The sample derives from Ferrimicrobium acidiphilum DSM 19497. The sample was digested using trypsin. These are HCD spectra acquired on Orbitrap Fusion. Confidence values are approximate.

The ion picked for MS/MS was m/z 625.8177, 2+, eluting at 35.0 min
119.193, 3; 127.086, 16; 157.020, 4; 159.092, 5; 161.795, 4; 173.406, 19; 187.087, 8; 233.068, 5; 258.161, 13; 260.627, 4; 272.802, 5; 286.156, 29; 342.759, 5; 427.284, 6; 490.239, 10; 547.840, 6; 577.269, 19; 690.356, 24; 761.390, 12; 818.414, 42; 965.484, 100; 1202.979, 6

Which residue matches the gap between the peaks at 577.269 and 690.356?
Gap: 113.087 | Match: leucine or isoleucine (L/I) | Residue mass: 113.084

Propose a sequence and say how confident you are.
VWFGALSGNSGR, 0.99

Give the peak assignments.
159.092 Imm-W
258.161 a2
286.156 b2
490.239 b4
577.269 y6
690.356 y7
761.390 b7
818.414 b8
965.484 y10